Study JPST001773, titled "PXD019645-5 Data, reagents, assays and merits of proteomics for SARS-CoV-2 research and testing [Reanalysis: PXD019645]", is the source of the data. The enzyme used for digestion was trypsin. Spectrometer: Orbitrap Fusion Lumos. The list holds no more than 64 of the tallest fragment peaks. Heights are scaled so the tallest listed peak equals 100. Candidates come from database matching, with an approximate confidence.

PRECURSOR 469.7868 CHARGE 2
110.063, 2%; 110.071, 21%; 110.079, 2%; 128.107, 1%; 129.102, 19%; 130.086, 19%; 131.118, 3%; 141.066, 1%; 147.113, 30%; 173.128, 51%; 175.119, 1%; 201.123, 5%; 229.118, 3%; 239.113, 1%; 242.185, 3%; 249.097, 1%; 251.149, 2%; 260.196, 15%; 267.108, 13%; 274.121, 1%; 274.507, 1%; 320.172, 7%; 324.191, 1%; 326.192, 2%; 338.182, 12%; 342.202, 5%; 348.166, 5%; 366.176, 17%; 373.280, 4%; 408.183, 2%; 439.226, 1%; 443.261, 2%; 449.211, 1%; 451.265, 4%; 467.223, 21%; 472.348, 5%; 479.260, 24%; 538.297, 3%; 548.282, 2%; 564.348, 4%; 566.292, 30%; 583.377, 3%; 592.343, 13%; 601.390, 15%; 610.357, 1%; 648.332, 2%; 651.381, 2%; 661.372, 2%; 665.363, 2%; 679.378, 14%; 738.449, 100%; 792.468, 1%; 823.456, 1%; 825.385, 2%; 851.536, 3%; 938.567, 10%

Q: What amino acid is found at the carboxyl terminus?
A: That is lysine (K).

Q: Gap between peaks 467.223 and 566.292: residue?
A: The interval measures 99.069 and matches valine (V), residue mass 99.068.

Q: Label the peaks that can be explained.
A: y1 (147.113); y2 (260.196); y3 (373.280); y4 (472.348); y5 (601.390); y6 (738.449); y7 (851.536); b2 (201.123); b3 (338.182); b4 (467.223); b5 (566.292); b6 (679.378); b7 (792.468); y1-H2O (129.102); y1-NH3 (130.086); y2-H2O (242.185); y5-H2O (583.377); b3-H2O (320.172); b4-H2O (449.211); b5-H2O (548.282); b6-H2O (661.372); a2 (173.128); a4 (439.226); a5 (538.297); a6 (651.381); p (938.567); EV internal (229.118); HE-CO internal (239.113); HE-H2O internal (249.097); IH internal (251.149); HE internal (267.108); EVI-H2O internal (324.191); EVI internal (342.202); HEV-H2O internal (348.166); HEV internal (366.176); IHEV internal (479.260); immonium H (110.071)

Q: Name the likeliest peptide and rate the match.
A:
* SIHEVILK, almost certain, 99%

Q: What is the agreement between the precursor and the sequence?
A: Computed m/z 469.7871, giving -0.7 ppm error.

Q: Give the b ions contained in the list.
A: b2, b3, b4, b5, b6 and b7.

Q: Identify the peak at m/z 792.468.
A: The m/z 792.468 peak is b7, meaning the first 7 residues (SIHEVIL), charge 1+.